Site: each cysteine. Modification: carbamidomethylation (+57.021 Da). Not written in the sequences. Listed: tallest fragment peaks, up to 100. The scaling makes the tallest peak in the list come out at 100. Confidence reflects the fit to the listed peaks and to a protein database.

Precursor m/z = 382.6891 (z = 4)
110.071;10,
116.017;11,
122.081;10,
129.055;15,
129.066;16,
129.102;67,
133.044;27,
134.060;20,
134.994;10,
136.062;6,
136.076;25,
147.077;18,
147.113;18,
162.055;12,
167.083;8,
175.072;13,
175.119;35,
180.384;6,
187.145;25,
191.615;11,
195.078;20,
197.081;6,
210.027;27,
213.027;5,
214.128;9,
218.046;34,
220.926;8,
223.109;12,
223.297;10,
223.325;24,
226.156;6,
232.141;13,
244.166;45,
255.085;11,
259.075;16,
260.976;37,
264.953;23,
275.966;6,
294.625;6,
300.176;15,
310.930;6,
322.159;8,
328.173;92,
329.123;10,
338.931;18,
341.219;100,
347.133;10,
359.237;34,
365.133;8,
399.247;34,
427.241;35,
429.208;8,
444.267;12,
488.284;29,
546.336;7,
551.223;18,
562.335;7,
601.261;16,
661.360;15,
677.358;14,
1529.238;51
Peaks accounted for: 129.102 (y1-H2O); 133.044 (imm. C(cam)); 147.113 (y1); 214.128 (b2); 226.156 (y2-H2O); 244.166 (y2); 300.176 (a3); 328.173 (b3); 341.219 (y3); 399.247 (a4); 427.241 (b4); 429.208 (int. DAKN)
Possible sequences:
* RGNVCGDAKNDPPK: 90%
Mods: only the fixed ones | Formula: C61H102N22O22S | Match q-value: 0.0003 | Source protein: Elongation factor 1-alpha (TEF1, P02994) | Location: 320-333 | Observed mass: 1526.727 Da

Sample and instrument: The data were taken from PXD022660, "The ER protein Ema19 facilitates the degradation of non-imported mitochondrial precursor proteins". Species listed for the study: Chlamydomonas reinhardtii and Saccharomyces cerevisiae. Sample details: material: cell lysate; medium: full medium with 2% glucose; extract: GFP-Trap co-immunoprecipitation, on-bead tryptic digest. The proteins were cleaved with trypsin. The data come from Q Exactive HF. The software merged each recognised isotope cluster into one peak at charge 1.